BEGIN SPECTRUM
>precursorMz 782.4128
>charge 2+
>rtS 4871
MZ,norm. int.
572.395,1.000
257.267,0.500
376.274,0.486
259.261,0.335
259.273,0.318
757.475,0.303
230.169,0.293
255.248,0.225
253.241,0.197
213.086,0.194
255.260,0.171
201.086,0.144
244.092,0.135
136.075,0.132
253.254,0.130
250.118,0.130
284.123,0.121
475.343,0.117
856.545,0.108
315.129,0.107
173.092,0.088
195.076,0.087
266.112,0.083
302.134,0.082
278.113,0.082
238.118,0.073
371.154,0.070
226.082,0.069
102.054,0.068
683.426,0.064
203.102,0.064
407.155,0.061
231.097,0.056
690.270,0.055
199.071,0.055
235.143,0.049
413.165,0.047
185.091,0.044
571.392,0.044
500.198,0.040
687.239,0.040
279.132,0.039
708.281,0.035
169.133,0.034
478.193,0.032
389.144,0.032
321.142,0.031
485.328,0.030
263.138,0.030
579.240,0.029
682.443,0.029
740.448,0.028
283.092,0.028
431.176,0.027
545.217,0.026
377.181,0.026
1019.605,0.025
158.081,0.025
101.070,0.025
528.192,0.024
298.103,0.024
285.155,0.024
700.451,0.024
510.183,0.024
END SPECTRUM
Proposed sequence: ETAENYVGQPVK(+229.16)
P(correct): 0.99
Formula: C66[13C]4H111N16[15N]O23
Calculated mass: 1562.8143 Da
Mass error: -2.1 ppm
Explained intensity: 62%
Bonds covered: 10 of 11
From protein: Molecular chaperone DnaK (MGAL_10B029984, A0A8B6FW92)
Location: 174-185
Identified fragments: 376.274 y1, 475.343 y2, 572.395 y3, 700.451 y4, 757.475 y5, 856.545 y6, 1019.605 y7, 231.097 b2, 302.134 b3, 431.176 b4, 545.217 b5, 708.281 b6, 682.443 y4-18, 683.426 y4-17, 740.448 y5-17, 213.086 b2-18, 284.123 b3-18, 413.165 b4-18, 528.192 b5-17, 690.270 b6-18, 102.054 a1, 203.102 a2, 173.092 internal TA, 201.086 internal AE, 226.082 internal EN-18, 235.143 internal YV-28, 244.092 internal EN, 250.118 internal NY-28, 263.138 internal YV, 278.113 internal NY, 285.155 internal VGQ, 315.129 internal AEN, 377.181 internal NYV, 389.144 internal ENY-18, 407.155 internal ENY, 478.193 internal AENY, 101.070 Imm-Q, 136.075 Imm-Y, 230.169 intact tag

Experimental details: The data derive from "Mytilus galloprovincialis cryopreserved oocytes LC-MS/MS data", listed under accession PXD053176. Source organism: Mytilus galloprovincialis. The sample: material: oocytes; multiplexed conditions: seawater control, DMSO 1.5 M, ethylene glycol 1.5 M, each cryoprotectant with flash freezing or monitored slow freezing; fraction: 1. Digest: trypsin. Instrument | LTQ Orbitrap Elite.